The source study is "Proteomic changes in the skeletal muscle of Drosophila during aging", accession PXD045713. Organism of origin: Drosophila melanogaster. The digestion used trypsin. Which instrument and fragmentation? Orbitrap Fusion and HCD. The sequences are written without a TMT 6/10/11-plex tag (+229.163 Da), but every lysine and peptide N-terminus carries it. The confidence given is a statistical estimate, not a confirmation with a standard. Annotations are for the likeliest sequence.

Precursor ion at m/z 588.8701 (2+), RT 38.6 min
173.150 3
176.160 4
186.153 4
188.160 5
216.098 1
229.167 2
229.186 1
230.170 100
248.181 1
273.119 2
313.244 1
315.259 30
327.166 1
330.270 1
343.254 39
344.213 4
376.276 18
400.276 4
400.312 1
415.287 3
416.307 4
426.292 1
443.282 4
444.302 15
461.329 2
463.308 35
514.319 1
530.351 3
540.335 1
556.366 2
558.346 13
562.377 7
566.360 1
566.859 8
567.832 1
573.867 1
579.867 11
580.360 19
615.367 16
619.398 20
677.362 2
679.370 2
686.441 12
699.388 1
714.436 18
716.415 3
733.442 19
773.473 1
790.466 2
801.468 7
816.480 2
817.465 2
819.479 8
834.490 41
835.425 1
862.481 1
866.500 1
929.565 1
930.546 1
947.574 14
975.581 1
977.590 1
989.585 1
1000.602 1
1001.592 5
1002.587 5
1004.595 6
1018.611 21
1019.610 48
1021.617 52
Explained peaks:
376.28 → y_1 +K
463.31 → y_2 +S
562.38 → y_3 +V
619.40 → y_4 +G
733.44 → y_5 +N
834.49 → y_6 +T
343.25 → b_1 +L
444.30 → b_2 +T
558.35 → b_3 +N
615.37 → b_4 +G
714.44 → b_5 +V
801.47 → b_6 +S
716.42 → y_5-NH3
816.48 → y_6-H2O
817.47 → y_6-NH3
426.29 → b_2-H2O
540.34 → b_3-H2O
315.26 → a_1
416.31 → a_2
530.35 → a_3
686.44 → a_5
773.47 → a_6
579.87 → parent-H2O²⁺
580.36 → parent-NH3²⁺
216.10 → int. TN
273.12 → int. TNG
230.17 → whole tag
Best candidate: LTNGVSK
Conf.: 99%
Next best: none found
Mods: only the fixed ones | Chemical formula: C46[13C]8H95N11[15N]2O15 | Monoisotopic mass: 1175.7280 Da | Precursor error: -2.0 ppm | Share of listed intensity explained: 65% | Cleavages seen: 6 of 6 | Protein match: Probable elongation factor 1-delta (eEF1delta, Q9VL18) | Position in protein: 108-114 | Species: Drosophila melanogaster